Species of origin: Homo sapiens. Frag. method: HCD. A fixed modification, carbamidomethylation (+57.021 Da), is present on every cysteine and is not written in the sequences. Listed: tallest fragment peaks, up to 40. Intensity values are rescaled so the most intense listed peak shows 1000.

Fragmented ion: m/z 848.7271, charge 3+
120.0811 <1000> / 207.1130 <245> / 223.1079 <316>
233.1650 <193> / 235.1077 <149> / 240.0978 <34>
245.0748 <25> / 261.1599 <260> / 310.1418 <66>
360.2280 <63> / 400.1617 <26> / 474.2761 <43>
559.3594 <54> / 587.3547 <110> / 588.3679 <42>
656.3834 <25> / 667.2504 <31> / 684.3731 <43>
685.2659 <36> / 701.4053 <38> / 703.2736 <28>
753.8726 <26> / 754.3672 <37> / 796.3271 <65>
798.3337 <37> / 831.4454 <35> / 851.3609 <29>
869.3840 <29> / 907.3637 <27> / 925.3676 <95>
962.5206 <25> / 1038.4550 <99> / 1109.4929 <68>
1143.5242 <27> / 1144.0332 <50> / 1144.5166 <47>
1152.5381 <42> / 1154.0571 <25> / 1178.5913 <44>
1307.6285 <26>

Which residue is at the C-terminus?
Glycine, i.e. G.

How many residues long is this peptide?
The peptide has 23 residues.

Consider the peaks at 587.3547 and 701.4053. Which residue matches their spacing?
Between the peaks lies a gap of 114.0506, matching asparagine (N), for which the residue mass is 114.0429.

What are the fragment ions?
F immonium at 120.08; internal-FS-CO at 207.11; y2 at 223.11; a2 at 233.17; internal-FS at 235.11; b2 at 261.16; y3 at 310.14; b3 at 360.23; internal-DHF at 400.16; b5 at 474.28; a6 at 559.36; b6 at 587.35; b7-NH3 at 684.37; b7 at 701.41; y7 at 796.33; b8-NH3 at 831.45; y8-H2O at 907.36; y8 at 925.37; b9 at 962.52; y9 at 1038.46; y10 at 1109.49; b21-H2O^2 at 1152.54; b11 at 1178.59; b12 at 1307.63

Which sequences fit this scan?
LFVGGLNFNTDEQALEDHFSSFG (99%)

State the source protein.
RNA-binding protein 3 (RBM3, P98179), residues 8 to 30.

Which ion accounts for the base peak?
The peak at m/z 120.0811 belongs to F immonium, i.e. the immonium ion of phenylalanine.